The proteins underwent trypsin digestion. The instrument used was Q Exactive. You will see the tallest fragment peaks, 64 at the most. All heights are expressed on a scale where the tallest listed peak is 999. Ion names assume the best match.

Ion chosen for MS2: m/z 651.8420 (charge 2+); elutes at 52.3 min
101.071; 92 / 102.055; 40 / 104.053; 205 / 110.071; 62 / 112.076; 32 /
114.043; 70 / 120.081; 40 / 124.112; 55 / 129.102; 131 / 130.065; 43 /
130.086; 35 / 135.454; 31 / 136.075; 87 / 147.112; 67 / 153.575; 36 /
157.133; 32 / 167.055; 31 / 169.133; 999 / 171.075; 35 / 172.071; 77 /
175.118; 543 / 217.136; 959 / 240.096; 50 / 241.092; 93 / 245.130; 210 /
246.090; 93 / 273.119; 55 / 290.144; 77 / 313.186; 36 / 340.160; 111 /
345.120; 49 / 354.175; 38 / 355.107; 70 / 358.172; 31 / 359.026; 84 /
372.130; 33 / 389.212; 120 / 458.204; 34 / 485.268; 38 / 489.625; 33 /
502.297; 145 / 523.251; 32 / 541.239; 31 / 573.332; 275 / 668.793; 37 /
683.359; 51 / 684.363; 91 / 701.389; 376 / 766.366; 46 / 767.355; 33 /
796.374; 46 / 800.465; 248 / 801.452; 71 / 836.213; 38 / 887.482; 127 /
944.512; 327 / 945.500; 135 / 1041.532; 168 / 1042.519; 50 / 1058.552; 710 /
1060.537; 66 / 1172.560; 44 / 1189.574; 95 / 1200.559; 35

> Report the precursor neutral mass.
1301.669 Da, calculated as (m/z − 1.00728) × 2.

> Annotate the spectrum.
175.12 y(1), 290.14 y(2), 389.21 y(3), 502.30 y(4), 573.33 y(5), 701.39 y(6), 800.47 y(7), 887.48 y(8), 944.51 y(9), 1058.55 y(10), 245.13 b(2), 273.12 y(2)-NH3, 485.27 y(4)-NH3, 684.36 y(6)-NH3, 1041.53 y(10)-NH3, 1172.56 y(11)-NH3, 217.14 a(2), 172.07 internal-NG, 246.09 internal-MN, 313.19 internal-QAL, 358.17 internal-NGSV, 101.07 imm. Q, 104.05 imm. M

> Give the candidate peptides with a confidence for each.
IMNGSVQALVDR, probability 0.99